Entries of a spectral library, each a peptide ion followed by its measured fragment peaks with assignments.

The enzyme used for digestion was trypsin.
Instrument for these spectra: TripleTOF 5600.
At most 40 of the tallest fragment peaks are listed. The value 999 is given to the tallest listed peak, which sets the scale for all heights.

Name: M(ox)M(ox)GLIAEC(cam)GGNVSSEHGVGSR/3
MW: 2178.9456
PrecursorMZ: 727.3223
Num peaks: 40
231.084 130
288.103 145 b(3)-CH4SO+
295.079 331 b(2)+
319.163 146
328.131 119
352.099 282 b(3)+
389.127 117 internal-C(cam)GGN
418.243 145 y(4)+
437.177 105
437.197 186
438.187 116
465.186 664 b(4)+
475.259 252 y(5)+
550.267 211
578.272 322 b(5)+
612.321 563 y(6)+
640.820 132
640.851 185
649.309 132 b(6)+
688.297 126
802.376 172
828.401 277 y(8)+
858.393 490 y(17)++
858.883 211
915.403 119
915.424 148 y(9)+
915.435 999
915.458 332
943.442 211 y(19)++
943.469 185
943.928 171
1014.505 201 y(10)+
1166.473 121 b(11)+
1185.579 116 y(12)+
1242.579 240 y(13)+
1242.595 158
1402.623 395 y(14)+
1513.642 154 y(15)-H2O+
1531.657 422 y(15)+
1602.687 841 y(16)+
Confidence: almost certain, 99%